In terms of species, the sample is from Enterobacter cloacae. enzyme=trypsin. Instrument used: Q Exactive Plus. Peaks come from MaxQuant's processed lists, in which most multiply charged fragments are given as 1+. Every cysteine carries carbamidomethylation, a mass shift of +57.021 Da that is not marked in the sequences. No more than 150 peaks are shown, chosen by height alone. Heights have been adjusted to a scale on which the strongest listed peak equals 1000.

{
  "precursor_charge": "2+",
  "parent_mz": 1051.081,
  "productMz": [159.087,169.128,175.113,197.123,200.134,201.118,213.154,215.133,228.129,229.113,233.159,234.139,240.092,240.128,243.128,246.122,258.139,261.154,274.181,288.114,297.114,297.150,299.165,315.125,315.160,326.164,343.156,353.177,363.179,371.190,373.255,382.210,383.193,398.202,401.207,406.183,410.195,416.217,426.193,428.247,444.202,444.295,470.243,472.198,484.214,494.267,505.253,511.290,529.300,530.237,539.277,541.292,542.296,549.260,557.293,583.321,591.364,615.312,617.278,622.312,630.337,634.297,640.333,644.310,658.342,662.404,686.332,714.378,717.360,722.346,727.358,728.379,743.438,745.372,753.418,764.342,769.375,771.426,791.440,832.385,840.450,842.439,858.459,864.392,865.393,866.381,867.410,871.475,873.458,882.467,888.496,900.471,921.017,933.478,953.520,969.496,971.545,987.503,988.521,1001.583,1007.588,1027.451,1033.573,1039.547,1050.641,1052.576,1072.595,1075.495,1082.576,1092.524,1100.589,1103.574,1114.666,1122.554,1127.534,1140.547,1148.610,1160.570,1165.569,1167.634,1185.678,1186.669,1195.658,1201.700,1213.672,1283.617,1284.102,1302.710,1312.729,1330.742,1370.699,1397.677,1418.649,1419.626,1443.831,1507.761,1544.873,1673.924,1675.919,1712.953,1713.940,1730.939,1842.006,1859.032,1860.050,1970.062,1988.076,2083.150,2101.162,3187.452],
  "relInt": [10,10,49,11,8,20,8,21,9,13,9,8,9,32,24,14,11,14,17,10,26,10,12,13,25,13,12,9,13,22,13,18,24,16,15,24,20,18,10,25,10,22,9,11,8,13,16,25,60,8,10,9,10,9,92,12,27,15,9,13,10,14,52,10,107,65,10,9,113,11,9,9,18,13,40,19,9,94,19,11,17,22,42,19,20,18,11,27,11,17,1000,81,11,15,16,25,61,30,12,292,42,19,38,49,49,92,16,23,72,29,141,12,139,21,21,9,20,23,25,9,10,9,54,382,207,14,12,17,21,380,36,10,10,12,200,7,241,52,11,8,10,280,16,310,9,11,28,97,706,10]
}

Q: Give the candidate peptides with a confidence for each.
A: LEKGETLESLIPEAFAVVR 0.99

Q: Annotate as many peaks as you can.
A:
m/z 373.255: y3
m/z 401.207: internal-GETL
m/z 416.217: internal-KGET
m/z 444.295: y4
m/z 529.300: a5
m/z 557.293: b5
m/z 591.364: y5
m/z 615.312: internal-PEAFAV
m/z 640.333: b6-H2O
m/z 658.342: b6
m/z 662.404: y6
m/z 743.438: a7
m/z 753.418: b7-H2O
m/z 771.426: b7
m/z 791.440: y7
m/z 871.475: y8-NH3
m/z 882.467: b8-H2O
m/z 888.496: y8
m/z 900.471: b8
m/z 921.017: y17-H2O++
m/z 969.496: b9-H2O
m/z 987.503: b9
m/z 1001.583: y9
m/z 1072.595: a10
m/z 1082.576: b10-H2O
m/z 1100.589: b10
m/z 1114.666: y10
m/z 1185.678: a11
m/z 1195.658: b11-H2O
m/z 1201.700: y11
m/z 1213.672: b11
m/z 1312.729: y12-H2O
m/z 1330.742: y12
m/z 1443.831: y13
m/z 1544.873: y14
m/z 1673.924: y15
m/z 1730.939: y16
m/z 1842.006: y17-NH3
m/z 1859.032: y17
m/z 1860.050: y17 13C
m/z 1970.062: y18-H2O
m/z 1988.076: y18
m/z 2101.162: precursor

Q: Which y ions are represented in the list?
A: y3, y4, y5, y6, y7, y8, y9, y10, y11, y12, y13, y14, y15, y16, y17 and y18.